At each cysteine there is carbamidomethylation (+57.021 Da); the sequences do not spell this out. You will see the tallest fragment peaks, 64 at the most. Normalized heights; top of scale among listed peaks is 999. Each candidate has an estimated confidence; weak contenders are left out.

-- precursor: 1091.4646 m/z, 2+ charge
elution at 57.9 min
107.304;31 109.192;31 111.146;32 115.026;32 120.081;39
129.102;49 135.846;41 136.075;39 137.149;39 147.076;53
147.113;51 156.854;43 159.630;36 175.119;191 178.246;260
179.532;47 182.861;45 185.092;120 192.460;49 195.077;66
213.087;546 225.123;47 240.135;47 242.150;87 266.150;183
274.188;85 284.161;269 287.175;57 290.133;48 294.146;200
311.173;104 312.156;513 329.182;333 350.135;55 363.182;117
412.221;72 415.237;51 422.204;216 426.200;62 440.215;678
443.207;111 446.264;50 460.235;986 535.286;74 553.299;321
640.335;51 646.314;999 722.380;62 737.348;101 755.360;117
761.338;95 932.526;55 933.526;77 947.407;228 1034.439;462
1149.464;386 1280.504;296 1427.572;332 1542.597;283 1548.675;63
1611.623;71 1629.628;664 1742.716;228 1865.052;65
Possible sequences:
  [Delta:H(2)C(2)]-EGVQLSDFMDSGEDWPGMR (prob. 85%)
Precursor mass error: +0.2 ppm | Cleavages seen: 15 of 18 | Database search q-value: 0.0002 | Measured neutral mass: 2180.915 Da
Interpreted peaks: 646.31 = y5; 460.24 = y4; 440.22 = b4; 1629.63 = y14; 213.09 = b2; 312.16 = b3; 1034.44 = y9; 1149.46 = y10; 329.18 = internal QLS; 1427.57 = y12; 553.30 = b5; 1280.50 = y11; 1542.60 = y13; 284.16 = a3; 947.41 = y8; 1742.72 = y15; 422.20 = b4-18; 294.15 = b3-18; 175.12 = y1; 185.09 = a2; 363.18 = y3; 755.36 = b7; 443.21 = y4-17; 311.17 = internal QLS-18; 737.35 = b7-18; 761.34 = y6; 242.15 = internal QL; 535.29 = b5-18; 412.22 = a4; 1611.62 = y14-18; 195.08 = b2-18; 350.14 = internal SDF; 640.34 = b6; 120.08 = Imm-F

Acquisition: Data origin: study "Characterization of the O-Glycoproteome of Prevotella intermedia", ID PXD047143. Organism(s): Prevotella intermedia ATCC 25611 = DSM 20706. Experimental condition: strain: ATCC 25611. The proteins had been digested by trypsin. Instrument = Orbitrap Fusion Lumos.